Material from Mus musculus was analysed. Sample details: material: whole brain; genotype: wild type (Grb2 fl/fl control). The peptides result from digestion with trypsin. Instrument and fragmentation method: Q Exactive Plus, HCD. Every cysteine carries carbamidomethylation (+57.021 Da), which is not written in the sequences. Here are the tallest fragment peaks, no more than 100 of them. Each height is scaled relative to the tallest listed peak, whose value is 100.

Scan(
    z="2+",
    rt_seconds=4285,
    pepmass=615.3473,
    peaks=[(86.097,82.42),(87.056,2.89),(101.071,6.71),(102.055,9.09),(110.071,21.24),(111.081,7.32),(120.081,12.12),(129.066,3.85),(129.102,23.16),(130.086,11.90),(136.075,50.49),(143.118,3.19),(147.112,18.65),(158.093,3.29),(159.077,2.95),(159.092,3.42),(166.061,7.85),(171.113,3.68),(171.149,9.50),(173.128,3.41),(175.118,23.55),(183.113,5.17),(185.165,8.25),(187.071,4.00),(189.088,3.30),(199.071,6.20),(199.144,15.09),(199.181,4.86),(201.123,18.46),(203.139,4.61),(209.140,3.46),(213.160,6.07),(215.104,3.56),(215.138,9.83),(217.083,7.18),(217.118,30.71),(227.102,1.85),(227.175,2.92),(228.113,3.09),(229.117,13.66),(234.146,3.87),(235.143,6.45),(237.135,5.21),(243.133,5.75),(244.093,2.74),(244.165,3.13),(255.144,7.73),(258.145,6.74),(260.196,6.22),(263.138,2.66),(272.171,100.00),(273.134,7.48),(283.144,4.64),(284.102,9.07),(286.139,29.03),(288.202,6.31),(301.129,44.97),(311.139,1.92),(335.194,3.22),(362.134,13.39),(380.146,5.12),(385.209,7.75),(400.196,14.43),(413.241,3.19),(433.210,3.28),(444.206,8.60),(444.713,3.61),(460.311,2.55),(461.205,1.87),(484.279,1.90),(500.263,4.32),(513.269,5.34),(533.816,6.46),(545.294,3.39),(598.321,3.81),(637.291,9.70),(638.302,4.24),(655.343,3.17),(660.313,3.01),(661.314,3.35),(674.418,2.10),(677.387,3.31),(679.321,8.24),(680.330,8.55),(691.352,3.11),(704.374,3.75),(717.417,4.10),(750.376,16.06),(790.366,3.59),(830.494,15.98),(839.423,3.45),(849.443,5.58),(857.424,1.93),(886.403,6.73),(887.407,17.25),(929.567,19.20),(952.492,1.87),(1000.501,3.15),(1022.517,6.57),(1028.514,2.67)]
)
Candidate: YHVLQESLIK [99%]
Precursor error: -1.2 ppm; Intensity explained: 36%; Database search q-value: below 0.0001; Source protein: Myotubularin-related protein 9 (Mtmr9, Q9Z2D0); Organism: Mus musculus; Precursor neutral mass: 1228.680 Da; Order not shown by the fragments: Q5-E6
Fragment matches: 86.097 [L/I immonium], 101.071 [Q immonium], 102.055 [E immonium], 110.071 [H immonium], 129.102 [y1-H2O], 130.086 [y1-NH3], 136.075 [Y immonium], 147.112 [y1], 260.196 [y2], 273.134 [a2], 301.129 [b2], 400.196 [b3], 460.311 [y4], 533.816 [y9^2], 717.417 [y6], 830.494 [y7], 857.424 [b7], 929.567 [y8], 952.492 [b8-H2O]